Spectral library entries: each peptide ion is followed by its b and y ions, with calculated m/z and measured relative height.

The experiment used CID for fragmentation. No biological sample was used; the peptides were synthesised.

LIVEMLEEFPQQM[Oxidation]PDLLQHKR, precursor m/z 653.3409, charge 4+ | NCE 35
227.1754	2	b2+
397.7534	1	y6++
503.7932	100	y8++
551.9559	13	y13+++
577.3110	3	y9++
586.3269	3	b5+
637.9843	9	y15+++
699.4109	4	b6+
705.3695	6	y11++
719.3591	3	y17+++
753.8959	97	y12++
762.3733	5	y18+++
795.3961	35	y19+++
827.4301	7	y13++
828.4536	5	b7+
833.0908	2	y20+++
891.9514	5	y14++
956.4727	2	y15++
957.4962	24	b8+
1104.5646	10	b9+

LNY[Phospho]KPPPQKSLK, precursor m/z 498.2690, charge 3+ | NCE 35
147.1128	1	y1+
228.1343	19	b2+
260.1969	1	y2+
347.2289	4	y3+
348.6595	6	b5++
350.7213	3	y6++
397.1859	13	b6++
399.2476	9	y7++
445.7122	2	b7++
447.7740	28	y8++
471.1639	10	b3+
475.3239	5	y4+
509.7415	2	b8++
511.8215	6	y9++
573.7890	3	b9++
599.2589	9	b4+
603.3824	3	y5+
617.3050	7	b10++
633.3363	100	y10++
673.8470	40	b11++
690.3578	97	y11++
696.3116	26	b5+
700.4352	18	y6+
793.3644	1	b6+
797.4880	8	y7+
894.5407	33	y8+

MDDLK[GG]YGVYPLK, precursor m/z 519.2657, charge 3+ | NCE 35
247.0747	11	b2+
260.1969	8	y2+
260.6601	17	y4++
310.1943	4	y5++
338.7050	14	y6++
357.2496	39	y3+
359.1654	30	b5++
362.1017	21	b3+
420.2367	57	y7++
440.6971	28	b6++
469.2078	17	b7++
475.1857	36	b4+
541.3057	19	y8++
597.8477	20	y9++
600.2737	5	b9++
619.3813	38	y5+
648.8001	4	b10++
655.3611	50	y10++
676.4028	100	y6+
705.3421	6	b11++
712.8746	63	y11++
717.3236	30	b5+
839.4662	42	y7+
880.3869	8	b6+
937.4084	6	b7+
1036.4768	3	b8+